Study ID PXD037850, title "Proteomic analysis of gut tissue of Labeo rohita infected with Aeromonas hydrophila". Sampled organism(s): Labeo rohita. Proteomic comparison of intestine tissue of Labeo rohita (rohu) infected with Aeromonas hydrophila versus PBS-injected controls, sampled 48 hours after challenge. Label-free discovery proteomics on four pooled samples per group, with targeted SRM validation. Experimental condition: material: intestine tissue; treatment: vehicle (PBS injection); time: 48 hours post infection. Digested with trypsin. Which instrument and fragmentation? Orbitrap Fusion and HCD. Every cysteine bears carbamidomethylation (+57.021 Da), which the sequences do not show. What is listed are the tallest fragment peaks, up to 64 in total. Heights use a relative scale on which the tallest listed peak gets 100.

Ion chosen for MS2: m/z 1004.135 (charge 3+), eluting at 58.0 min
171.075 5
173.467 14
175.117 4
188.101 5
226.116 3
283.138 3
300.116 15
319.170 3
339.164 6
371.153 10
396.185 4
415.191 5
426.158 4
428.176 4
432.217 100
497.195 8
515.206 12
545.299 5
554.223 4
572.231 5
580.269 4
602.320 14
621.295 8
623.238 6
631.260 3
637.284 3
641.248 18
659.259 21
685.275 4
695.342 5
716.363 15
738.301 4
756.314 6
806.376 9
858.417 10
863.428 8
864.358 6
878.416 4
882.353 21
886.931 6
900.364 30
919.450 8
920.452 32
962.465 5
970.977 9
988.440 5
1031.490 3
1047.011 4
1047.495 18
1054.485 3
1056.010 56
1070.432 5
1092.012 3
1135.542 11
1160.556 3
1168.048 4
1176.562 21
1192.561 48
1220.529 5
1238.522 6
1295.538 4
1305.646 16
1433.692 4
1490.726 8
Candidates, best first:
1) GSP[Oxidation]GEAGSP[Oxidation]GAP[Oxidation]GPAGPQGQLGSQGFNGLP[Oxidation]GSR 65%
What each peak is: internal P[Oxidation]G at 171.075 | y(1) at 175.117 | internal PQ at 226.116 | internal GPQ at 283.138 | internal P[Oxidation]GE at 300.116 | y(3) at 319.170 | internal AP[Oxidation]GP at 339.164 | internal P[Oxidation]GEA at 371.153 | internal P[Oxidation]GPAG at 396.185 | y(4)-NH3 at 415.191 | b(5)-H2O at 426.158 | internal P[Oxidation]GEAG at 428.176 | y(4) at 432.217 | b(6)-H2O at 497.195 | b(6) at 515.206 | y(5) at 545.299 | b(7) at 572.231 | y(6) at 602.320 | a(8) at 631.260 | b(8)-H2O at 641.248 | b(8) at 659.259 | y(7) at 716.363 | y(17)²⁺ at 858.417 | y(8) at 863.428 | y(18)-NH3²⁺ at 878.416 | b(11)-H2O at 882.353 | y(18)²⁺ at 886.931 | b(11) at 900.364 | y(9) at 920.452 | y(20)-NH3²⁺ at 962.465 | y(20)²⁺ at 970.977 | y(10)-NH3 at 1031.490 | y(22)-H2O²⁺ at 1047.011 | y(22)-NH3²⁺ at 1047.495 | y(22)²⁺ at 1056.010 | b(13) at 1070.432 | y(11) at 1135.542 | y(25)-NH3²⁺ at 1168.048 | y(25)²⁺ at 1176.562 | y(12) at 1192.561 | b(15) at 1238.522 | b(16) at 1295.538 | y(13) at 1305.646 | y(14) at 1433.692 | y(15) at 1490.726